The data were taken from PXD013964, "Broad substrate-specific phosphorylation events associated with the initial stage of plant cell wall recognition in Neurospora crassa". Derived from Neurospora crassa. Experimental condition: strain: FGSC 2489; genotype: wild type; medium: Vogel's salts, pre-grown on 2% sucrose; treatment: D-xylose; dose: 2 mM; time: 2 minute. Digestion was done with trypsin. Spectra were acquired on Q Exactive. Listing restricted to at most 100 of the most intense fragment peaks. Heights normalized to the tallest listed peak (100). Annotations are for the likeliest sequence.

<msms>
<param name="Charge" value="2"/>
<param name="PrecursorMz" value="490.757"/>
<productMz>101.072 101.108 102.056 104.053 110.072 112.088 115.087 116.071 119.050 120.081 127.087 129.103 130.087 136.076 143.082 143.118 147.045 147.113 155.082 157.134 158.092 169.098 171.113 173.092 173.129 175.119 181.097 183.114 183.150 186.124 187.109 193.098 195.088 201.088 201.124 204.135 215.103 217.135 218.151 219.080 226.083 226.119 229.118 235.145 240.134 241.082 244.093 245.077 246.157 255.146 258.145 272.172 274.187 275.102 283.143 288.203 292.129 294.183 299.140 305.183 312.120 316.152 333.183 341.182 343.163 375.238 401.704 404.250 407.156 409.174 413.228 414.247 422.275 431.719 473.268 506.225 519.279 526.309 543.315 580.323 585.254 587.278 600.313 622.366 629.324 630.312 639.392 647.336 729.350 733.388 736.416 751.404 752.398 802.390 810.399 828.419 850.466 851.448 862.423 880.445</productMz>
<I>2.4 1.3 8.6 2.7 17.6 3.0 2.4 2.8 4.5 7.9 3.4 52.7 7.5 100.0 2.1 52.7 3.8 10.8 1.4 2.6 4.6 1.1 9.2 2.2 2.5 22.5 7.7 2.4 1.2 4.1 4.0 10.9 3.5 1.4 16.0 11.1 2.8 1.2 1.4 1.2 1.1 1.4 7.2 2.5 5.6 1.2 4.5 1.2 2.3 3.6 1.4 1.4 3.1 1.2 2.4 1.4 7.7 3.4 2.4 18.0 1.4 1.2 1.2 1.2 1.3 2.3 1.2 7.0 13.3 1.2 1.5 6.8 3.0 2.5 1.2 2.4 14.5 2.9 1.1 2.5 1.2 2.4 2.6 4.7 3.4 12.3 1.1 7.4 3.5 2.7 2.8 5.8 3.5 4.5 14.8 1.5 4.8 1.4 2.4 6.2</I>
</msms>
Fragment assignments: 147.113 = y1+, 204.135 = y2+, 305.183 = y3+, 404.250 = y4+, 519.279 = y5+, 647.336 = y6+, 810.399 = y7+, 171.113 = b2+, 129.103 = y1-H2O+, 130.087 = y1-NH3+, 186.124 = y2-H2O+, 187.109 = y2-NH3+, 629.324 = y6-H2O+, 630.312 = y6-NH3+, 143.118 = a2+, 173.129 = int VT-CO, 183.114 = int VT-H2O, 201.124 = int VT, 215.103 = int DV, 240.134 = int VTG-H2O, 244.093 = int QD, 258.145 = int VTG, 292.129 = int YQ, 316.152 = int DVT, 343.163 = int QDV, 407.156 = int YQD, 506.225 = int VYQD, 101.072 = Q immonium, 101.108 = K immonium, 136.076 = Y immonium
ID: AVYQDVTGK (99%)
Elemental formula: C43H69N11O15; Theoretical neutral mass: 979.4975 Da; Bonds covered: 7 of 8; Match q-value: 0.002; Taxon: Neurospora crassa; Neutral mass: 979.499 Da; Peptide ends: one end was not made by the enzyme